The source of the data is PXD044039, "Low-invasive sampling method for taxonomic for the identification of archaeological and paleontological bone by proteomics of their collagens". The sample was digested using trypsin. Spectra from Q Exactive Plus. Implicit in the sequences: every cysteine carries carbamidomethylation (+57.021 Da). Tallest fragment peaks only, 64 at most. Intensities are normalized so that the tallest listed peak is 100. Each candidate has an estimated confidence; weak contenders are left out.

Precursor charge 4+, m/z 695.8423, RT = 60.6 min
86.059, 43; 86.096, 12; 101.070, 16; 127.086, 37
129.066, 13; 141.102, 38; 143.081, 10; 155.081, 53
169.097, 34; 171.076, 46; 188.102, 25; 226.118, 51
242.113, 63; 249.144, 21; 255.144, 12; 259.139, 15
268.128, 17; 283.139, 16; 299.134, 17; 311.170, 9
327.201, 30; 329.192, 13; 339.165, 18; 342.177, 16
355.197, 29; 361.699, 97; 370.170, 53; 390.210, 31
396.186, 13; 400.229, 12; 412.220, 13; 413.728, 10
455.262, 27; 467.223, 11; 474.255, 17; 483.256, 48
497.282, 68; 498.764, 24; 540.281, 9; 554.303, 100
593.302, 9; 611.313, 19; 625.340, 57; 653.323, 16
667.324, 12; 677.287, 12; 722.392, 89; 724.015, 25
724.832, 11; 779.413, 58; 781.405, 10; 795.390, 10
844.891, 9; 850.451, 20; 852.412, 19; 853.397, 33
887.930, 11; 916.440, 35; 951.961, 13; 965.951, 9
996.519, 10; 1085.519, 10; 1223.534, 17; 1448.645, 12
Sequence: GAP(ox)GAIGAP(ox)GPAGANGDRGEAGPAGPAGPAGPR (65%)
What each peak is:
329.19	y3 +GPR
400.23	y4 +A
497.28	y5 +P
249.14	y5^2
554.30	y6 +G
625.34	y7 +A
722.39	y8 +P
361.70	y8^2
779.41	y9 +G
390.21	y9^2
850.45	y10 +A
474.26	y11^2 +P
795.39	y18^2
852.41	y19^2 +N
887.93	y20^2 +A
916.44	y21^2 +G
951.96	y22^2 +A
667.32	y23^3 +P
1085.52	y25^2 +P(ox)G
724.02	y25^3
129.07	b2 +GA
242.11	b3 +P(ox)
299.13	b4 +G
370.17	b5 +A
483.26	b6 +I
540.28	b7 +G
611.31	b8 +A
853.40	b20^2
965.95	b23^2 +AGP
255.14	y2-NH3
593.30	b8-H2O
101.07	a2
342.18	a5
455.26	a6
127.09	int. GP-CO
141.10	int. PA-CO
143.08	int. P(ox)G-CO
155.08	int. GP
169.10	int. PA
171.08	int. P(ox)G
226.12	int. GPA
268.13	int. P(ox)GP
283.14	int. GPAG
339.17	int. AP(ox)GP
355.20	int. P(ox)GAI
396.19	int. P(ox)GPAG
412.22	int. P(ox)GAIG
467.22	int. P(ox)GPAGA
86.10	Imm-L/I